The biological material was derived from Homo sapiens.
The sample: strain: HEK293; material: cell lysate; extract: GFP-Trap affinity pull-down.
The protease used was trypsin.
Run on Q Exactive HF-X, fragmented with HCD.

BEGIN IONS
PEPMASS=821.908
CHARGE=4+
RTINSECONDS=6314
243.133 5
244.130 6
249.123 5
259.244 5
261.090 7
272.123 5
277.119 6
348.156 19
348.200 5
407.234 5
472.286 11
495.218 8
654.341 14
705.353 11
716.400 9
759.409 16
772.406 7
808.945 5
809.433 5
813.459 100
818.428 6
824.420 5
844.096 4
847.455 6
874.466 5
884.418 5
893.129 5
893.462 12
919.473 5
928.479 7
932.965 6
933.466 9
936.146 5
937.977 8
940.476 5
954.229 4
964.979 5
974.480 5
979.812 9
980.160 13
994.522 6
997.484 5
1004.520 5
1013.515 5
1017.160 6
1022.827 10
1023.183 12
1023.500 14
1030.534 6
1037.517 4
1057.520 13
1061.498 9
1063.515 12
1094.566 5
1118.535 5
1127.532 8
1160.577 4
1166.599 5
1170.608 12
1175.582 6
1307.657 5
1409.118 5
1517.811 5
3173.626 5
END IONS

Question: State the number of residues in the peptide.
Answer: Number of residues: 28.

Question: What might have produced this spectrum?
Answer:
#1 AFEMEFDLDKALEEVPIHIEDPPFPSLR: 99%

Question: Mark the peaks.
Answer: 472.286 = y4+, 716.400 = y6+, 813.459 = y7+, 407.234 = y7++, 928.479 = y8+, 1057.520 = y9+, 1170.608 = y10+, 1307.657 = y11+, 654.341 = y11++, 1517.811 = y13+, 759.409 = y13++, 808.945 = y14++, 937.977 = y16++, 994.522 = y17++, 844.096 = y22+++, 893.129 = y23+++, 936.146 = y24+++, 979.812 = y25+++, 1022.827 = y26+++, 348.156 = b3+, 884.418 = b15++, 1037.517 = b27+++, 243.133 = LE internal, 244.130 = DK internal, 249.123 = FE-CO internal, 261.090 = EM internal, 277.119 = FE internal, 348.200 = PIH internal, 495.218 = HIED internal, 705.353 = PIHIED internal, 893.462 = y23+++ isotope

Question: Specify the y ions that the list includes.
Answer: y4, y6, y7, y8, y9, y10, y11, y13, y14, y16, y17, y22, y23, y24, y25 and y26.

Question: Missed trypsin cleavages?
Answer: Missed cleavages: 1; C-terminal to K10.

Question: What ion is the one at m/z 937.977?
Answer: That's y16++ at m/z 937.977, in other words the last 16 residues (EEVPIHIEDPPFPSLR), charge 2+.